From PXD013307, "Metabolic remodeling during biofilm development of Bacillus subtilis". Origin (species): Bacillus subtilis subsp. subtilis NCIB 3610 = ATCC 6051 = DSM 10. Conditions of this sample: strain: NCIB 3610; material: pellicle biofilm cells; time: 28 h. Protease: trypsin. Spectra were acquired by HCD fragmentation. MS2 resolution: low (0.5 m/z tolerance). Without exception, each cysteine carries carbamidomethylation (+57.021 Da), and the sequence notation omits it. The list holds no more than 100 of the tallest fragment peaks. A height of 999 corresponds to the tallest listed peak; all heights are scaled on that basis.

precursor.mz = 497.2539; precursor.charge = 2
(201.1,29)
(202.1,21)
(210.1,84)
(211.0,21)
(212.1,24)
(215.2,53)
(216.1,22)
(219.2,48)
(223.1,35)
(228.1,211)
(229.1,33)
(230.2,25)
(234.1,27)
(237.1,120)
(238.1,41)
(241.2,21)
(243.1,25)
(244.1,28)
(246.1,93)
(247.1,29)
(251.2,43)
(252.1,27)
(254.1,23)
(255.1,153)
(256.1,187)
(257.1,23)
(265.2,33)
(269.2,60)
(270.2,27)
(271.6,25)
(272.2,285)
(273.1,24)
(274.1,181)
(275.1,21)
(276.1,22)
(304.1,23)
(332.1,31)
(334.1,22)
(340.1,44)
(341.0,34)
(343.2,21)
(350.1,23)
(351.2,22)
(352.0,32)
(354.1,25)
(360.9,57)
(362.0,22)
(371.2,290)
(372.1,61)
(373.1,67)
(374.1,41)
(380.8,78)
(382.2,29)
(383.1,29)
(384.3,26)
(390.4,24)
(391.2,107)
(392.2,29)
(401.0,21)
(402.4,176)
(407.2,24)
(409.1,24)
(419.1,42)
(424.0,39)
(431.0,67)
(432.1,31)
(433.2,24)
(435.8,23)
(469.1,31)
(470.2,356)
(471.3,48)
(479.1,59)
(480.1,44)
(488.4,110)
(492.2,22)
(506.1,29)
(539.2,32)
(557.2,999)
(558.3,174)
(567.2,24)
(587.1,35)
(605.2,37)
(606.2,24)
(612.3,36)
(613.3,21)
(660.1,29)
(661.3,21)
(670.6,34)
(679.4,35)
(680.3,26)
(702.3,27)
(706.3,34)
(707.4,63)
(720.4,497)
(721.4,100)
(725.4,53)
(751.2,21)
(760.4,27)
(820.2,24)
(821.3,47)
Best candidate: DGTYSVVPR
Confidence in the match: very strong
PTMs: none
Elemental formula: C43H68N12O15
Error: +0.5 ppm
Share of listed intensity explained: 56%
Cleavages seen: 5 of 8
Order not shown by the fragments: D1-T3, P8-R9
Peak assignments: 246.1 is a3+, 254.1 is y2-H2O+, 255.1 is y2-NH3+, 256.1 is b3-H2O+, 272.2 is y2+, 274.1 is b3+, 371.2 is y3+, 372.1 is y3+ isotope, 402.4 is y7-H2O++, 419.1 is b4-H2O+, 470.2 is y4+, 471.3 is y4+ isotope, 488.4 is precursor-H2O++, 506.1 is b5-H2O+, 557.2 is y5+, 558.3 is y5+ isotope, 720.4 is y6+, 721.4 is y6+ isotope